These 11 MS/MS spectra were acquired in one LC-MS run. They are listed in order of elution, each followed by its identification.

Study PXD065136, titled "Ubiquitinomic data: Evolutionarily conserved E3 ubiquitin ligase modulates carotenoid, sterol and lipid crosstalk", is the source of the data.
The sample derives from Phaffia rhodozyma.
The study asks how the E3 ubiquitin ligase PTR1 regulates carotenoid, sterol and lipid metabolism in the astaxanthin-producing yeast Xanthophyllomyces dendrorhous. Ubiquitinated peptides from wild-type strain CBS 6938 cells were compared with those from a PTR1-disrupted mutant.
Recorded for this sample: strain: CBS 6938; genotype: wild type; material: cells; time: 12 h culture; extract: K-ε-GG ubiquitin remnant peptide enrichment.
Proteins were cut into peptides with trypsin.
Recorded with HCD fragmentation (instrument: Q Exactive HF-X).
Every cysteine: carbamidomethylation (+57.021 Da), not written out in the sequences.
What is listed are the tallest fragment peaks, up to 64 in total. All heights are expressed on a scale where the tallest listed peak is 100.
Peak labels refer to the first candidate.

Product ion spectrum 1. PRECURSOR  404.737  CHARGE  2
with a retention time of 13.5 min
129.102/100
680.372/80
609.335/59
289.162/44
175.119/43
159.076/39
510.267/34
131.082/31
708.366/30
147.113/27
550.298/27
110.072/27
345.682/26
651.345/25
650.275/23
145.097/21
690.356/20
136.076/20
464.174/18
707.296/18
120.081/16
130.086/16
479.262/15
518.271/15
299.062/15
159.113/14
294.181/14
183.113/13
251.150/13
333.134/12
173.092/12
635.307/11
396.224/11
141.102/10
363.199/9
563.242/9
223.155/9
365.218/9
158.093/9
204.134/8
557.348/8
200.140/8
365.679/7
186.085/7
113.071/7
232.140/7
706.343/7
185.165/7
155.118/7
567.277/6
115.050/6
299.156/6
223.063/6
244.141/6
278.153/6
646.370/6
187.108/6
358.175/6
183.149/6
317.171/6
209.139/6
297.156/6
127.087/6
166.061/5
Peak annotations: immonium F (120.081) | y1-NH3 (158.093) | y1 (175.119) | b2-NH3 (183.113) | b2 (200.140) | y3 (363.199) | p-NH3(2+) (396.224) | y4 (510.267) | y5 (609.335) | y6 (680.372)
Assignment: KAVFSTR - high, 99%
Probable second peptide in the scan: TGTANAFK, 2+, precursor 405.21. Ions: y1 (147.113) | b2 (159.076) | y2 (294.181) | y3 (365.218) | y4 (479.262) | y5 (550.298) | y6 (651.345) | y7 (708.366)

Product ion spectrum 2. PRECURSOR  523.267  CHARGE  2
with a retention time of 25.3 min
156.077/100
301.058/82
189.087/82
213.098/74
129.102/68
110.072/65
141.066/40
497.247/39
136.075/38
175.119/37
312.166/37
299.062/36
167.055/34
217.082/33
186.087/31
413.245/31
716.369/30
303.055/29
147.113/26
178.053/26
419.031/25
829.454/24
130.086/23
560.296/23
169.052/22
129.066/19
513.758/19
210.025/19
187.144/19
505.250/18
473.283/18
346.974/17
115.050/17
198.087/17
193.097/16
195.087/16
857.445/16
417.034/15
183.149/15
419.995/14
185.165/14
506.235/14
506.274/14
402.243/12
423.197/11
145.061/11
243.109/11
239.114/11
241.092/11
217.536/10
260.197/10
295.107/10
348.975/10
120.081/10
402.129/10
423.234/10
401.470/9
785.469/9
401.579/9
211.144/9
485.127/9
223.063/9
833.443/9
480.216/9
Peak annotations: y1 (175.119) | a2 (189.087) | b2 (217.082) | y3 (402.243) | y4 (473.283) | y6 (716.369) | y7 (829.454)
Assignment: SELNEAQVR - high, 98%

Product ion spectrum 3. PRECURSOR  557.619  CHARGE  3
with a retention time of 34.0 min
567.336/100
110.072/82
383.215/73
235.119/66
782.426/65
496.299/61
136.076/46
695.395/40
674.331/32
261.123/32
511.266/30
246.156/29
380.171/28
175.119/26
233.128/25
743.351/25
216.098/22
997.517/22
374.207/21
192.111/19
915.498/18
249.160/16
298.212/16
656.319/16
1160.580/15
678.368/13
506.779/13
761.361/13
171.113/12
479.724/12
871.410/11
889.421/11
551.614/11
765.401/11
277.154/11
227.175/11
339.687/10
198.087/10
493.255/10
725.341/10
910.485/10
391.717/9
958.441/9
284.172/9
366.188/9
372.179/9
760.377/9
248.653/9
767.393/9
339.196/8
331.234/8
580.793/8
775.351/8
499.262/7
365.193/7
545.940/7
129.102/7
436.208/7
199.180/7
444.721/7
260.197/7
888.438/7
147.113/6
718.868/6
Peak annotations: immonium H (110.072) | immonium Y (136.076) | y1 (175.119) | y3(2+) (192.111) | int(SQ-H2O) (198.087) | int(SQ) (216.098) | int(PY-CO) (233.128) | b2 (235.119) | y2 (246.156) | y4(2+) (248.653) | int(YL-CO) (249.160) | int(PY) (261.123) | int(YL) (277.154) | y5(2+) (284.172) | y6-NH3(2+) (339.687) | y3-NH3 (366.188) | b6-H2O(2+) (372.179) | int(PYL) (374.207) | b3-H2O (380.171) | y3 (383.215) | y7(2+) (391.717) | b7-H2O(2+) (436.208) | b8-H2O(2+) (479.724) | b4-H2O (493.255) | y4 (496.299) | y9(2+) (499.262) | b4 (511.266) | p-H2O(3+) (551.614) | y5 (567.336) | y10(2+) (580.793) | b5-H2O (656.319) | b5 (674.331) | y6-NH3 (678.368) | y6 (695.395) | y12(2+) (718.868) | b6-H2O (743.351) | b6 (761.361) | y7-NH3 (765.401) | y13(2+) (767.393) | y7 (782.426) | b7-H2O (871.410) | b7 (889.421) | y8 (910.485) | b8-H2O (958.441) | y9 (997.517) | y10 (1160.580)
Assignment: HPYLYSQSQAIHAR - high, 99%

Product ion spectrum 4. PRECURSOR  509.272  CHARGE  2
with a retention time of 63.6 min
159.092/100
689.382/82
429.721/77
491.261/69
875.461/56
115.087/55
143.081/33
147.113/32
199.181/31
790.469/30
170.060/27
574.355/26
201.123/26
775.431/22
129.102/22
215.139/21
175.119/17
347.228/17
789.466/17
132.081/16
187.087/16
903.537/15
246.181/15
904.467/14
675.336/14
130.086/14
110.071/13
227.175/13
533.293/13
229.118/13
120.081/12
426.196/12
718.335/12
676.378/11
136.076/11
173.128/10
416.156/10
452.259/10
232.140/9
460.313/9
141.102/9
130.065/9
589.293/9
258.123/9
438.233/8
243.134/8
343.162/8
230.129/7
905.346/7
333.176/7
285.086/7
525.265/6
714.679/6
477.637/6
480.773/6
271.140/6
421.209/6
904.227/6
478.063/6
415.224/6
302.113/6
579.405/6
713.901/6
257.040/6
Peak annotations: a2 (115.087) | y1-H2O (129.102) | y1-NH3 (130.086) | b2 (143.081) | y1 (147.113) | immonium W (159.092) | int(TV-CO) (173.128) | int(TV) (201.123) | int(LT) (215.139) | int(AW-CO) (230.129) | y2 (246.181) | int(AW) (258.123) | int(WD) (302.113) | int(DNL) (343.162) | y3 (347.228) | int(WDN) (416.156) | y7-NH3(2+) (429.721) | y7(2+) (438.233) | y4 (460.313) | y5 (574.355) | y6 (689.382) | y7 (875.461)
Assignment: AAWDNLTVK - high, 99%

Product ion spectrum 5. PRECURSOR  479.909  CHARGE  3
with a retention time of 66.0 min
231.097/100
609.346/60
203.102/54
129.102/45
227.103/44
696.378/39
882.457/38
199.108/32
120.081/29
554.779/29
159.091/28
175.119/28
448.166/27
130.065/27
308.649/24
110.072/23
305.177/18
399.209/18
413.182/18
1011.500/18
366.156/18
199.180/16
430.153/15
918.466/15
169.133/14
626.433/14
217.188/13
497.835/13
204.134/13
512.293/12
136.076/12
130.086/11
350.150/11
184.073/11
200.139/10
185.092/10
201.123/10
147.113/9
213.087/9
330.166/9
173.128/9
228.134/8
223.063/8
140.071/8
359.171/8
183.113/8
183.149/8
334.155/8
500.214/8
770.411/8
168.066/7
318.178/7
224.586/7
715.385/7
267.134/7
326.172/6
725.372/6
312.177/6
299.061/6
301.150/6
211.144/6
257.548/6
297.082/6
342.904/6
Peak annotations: immonium H (110.072) | immonium W (159.091) | int(LS-CO) (173.128) | y1 (175.119) | int(LS-H2O) (183.113) | int(PL-CO) (183.149) | int(SP) (185.092) | int(PE-CO) (199.108) | int(LS) (201.123) | a2 (203.102) | int(PL) (211.144) | b2-H2O (213.087) | int(PE) (227.103) | b2 (231.097) | y5(2+) (305.177) | y2 (312.177) | int(EVP) (326.172) | b3 (330.166) | y3 (399.209) | int(PEW) (413.182) | int(PEWS) (500.214) | y4 (512.293) | y9(2+) (554.779) | y5 (609.346) | y6 (696.378) | y7 (882.457) | y8 (1011.500)
Assignment: TEVPEWSPLSHR - high, 99%

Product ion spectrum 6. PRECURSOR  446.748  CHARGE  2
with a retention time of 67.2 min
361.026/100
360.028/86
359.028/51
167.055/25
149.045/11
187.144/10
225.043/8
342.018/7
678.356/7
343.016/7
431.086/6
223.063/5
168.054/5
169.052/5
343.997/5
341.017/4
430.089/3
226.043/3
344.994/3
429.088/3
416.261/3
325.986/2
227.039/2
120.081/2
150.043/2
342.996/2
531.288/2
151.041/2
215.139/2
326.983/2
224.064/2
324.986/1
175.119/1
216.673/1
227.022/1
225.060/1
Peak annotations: immonium F (120.081) | y1 (175.119) | a2 (187.144) | b2 (215.139) | y3 (416.261) | y4 (531.288) | y5 (678.356)
Assignment: TLFDLQR - fairly high, 90%

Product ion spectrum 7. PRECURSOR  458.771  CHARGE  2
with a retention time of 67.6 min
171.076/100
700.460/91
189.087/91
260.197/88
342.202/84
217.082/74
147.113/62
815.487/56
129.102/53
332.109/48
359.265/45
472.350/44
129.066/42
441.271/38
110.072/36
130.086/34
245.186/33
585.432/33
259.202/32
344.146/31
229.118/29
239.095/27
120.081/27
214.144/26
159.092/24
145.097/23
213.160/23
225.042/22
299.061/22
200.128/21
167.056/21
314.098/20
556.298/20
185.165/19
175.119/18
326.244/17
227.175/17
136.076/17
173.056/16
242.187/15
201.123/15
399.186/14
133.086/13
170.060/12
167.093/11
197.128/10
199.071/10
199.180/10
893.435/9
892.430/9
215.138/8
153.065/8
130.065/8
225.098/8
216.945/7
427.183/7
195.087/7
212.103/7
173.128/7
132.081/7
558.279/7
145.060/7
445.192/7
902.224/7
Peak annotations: y1-H2O (129.102) | y1-NH3 (130.086) | y1 (147.113) | int(LV-CO) (185.165) | a2 (189.087) | b2-H2O (199.071) | int(LL-CO) (199.180) | int(DL-CO) (201.123) | int(LV) (213.160) | b2 (217.082) | int(LL) (227.175) | int(DL) (229.118) | y2-H2O (242.187) | y2 (260.197) | b3-H2O (314.098) | int(LLV) (326.244) | b3 (332.109) | int(DLL) (342.202) | int(DDL) (344.146) | y3 (359.265) | b4-H2O (427.183) | int(DLLV) (441.271) | b4 (445.192) | y4 (472.350) | b5 (558.279) | y5 (585.432) | y6 (700.460) | y7 (815.487)
Assignment: TDDLLVLK - high, 99%

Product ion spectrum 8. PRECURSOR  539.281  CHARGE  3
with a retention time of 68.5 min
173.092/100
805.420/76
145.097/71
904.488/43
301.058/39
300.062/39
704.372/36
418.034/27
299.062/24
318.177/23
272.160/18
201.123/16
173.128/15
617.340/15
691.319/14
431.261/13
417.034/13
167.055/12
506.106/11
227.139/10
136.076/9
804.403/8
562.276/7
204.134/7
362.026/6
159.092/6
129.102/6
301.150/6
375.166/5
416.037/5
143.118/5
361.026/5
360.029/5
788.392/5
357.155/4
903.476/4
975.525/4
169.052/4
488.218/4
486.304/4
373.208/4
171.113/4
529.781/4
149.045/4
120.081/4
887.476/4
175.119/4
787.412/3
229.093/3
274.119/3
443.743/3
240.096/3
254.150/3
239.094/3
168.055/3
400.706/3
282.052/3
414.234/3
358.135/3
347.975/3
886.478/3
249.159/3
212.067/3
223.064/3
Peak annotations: y1 (175.119) | b2-NH3 (212.067) | b2 (229.093) | b3 (358.135) | y4 (562.276) | y5 (691.319) | y6 (804.403) | y7 (903.476)
Assignment: NNEIK[GG]VIECNLR - fairly high, 90%

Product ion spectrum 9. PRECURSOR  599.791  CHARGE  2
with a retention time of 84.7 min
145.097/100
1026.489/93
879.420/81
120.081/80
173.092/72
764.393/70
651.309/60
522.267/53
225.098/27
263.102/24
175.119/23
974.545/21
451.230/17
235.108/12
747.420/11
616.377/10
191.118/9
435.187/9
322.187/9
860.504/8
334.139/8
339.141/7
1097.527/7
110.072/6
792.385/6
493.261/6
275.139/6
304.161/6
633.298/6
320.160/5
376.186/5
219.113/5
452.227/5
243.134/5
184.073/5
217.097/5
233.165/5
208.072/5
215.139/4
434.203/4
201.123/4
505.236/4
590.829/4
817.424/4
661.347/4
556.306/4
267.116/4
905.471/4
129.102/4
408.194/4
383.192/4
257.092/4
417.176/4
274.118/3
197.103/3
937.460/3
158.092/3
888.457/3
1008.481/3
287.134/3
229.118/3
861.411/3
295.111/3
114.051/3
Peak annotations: immonium F (120.081) | a2 (145.097) | y1-NH3 (158.092) | b2 (173.092) | y1 (175.119) | int(AF-CO) (191.118) | int(DL-CO) (201.123) | int(LE-CO) (215.139) | int(AF) (219.113) | int(DL) (229.118) | int(FD-CO) (235.108) | int(LE) (243.134) | int(FD) (263.102) | y2-NH3 (287.134) | y2 (304.161) | b3 (320.160) | int(AFD) (334.139) | int(FDL) (376.186) | b4-H2O (417.176) | y3-NH3 (434.203) | b4 (435.187) | y3 (451.230) | y4-NH3 (505.236) | y4 (522.267) | y5-H2O (633.298) | y5 (651.309) | y6 (764.393) | y7-H2O (861.411) | y7 (879.420) | y8-H2O (1008.481) | y8 (1026.489) | y9 (1097.527)
Assignment: TAFDLEAFER - high, 99%

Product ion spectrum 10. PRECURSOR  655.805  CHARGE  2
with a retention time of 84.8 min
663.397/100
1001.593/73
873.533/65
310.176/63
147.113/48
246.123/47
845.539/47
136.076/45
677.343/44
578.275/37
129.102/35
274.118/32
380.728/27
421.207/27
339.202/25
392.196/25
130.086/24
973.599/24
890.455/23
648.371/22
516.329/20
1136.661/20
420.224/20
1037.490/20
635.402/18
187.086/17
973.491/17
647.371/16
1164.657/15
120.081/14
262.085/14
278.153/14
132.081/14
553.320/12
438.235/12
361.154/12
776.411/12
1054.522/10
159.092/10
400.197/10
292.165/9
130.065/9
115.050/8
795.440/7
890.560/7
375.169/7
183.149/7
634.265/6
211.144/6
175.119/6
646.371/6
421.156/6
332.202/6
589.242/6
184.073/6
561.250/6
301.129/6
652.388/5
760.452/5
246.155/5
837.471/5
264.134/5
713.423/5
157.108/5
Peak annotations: y1-H2O (129.102) | y1-NH3 (130.086) | y1 (147.113) | immonium W (159.092) | a2 (246.123) | b2 (274.118) | y2 (278.153) | int(M[Oxidation]NV) (361.154) | y3-NH3 (375.169) | y3 (392.196) | int(VWN) (400.197) | b3 (421.156) | y4-NH3 (561.250) | y4 (578.275) | b5 (634.265) | y5 (677.343) | y6 (776.411) | y7 (890.455) | y8-CH4SO (973.491) | y8 (1037.490)
Assignment: SWM[Oxidation]NVVWNMK - high, 99%
Probable second peptide in the scan: RFVLFPIQYK, 2+, precursor 655.88. Ions: y2 (310.176) | y3 (438.235) | b4 (516.329) | y5 (648.371) | b5 (663.397) | b6 (760.452) | y6 (795.440) | b7 (873.533) | b8 (1001.593) | b9 (1164.657)

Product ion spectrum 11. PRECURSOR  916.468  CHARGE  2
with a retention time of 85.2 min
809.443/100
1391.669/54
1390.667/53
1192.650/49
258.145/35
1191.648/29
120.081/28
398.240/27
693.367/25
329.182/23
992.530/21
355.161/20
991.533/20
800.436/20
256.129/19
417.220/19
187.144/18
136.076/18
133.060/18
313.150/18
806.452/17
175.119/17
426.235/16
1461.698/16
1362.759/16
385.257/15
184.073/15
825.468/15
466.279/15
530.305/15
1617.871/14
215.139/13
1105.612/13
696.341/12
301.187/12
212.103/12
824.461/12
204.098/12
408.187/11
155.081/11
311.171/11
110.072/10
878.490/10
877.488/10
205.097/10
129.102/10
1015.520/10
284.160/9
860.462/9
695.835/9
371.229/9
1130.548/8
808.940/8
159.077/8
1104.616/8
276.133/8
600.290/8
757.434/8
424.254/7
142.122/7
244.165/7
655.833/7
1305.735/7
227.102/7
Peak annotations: immonium Y (136.076) | b2 (159.077) | y1 (175.119) | b3 (258.145) | b4 (371.229) | y3 (385.257) | b5-H2O (424.254) | y11(2+) (695.835) | y11(2+) isotope (696.341) | y6 (757.434) | y8 (1015.520) | y9 (1130.548) | y11 (1390.667) | y11 isotope (1391.669) | y12 (1461.698)
Assignment: TGVIAPYDEELCVPLR - high, 99%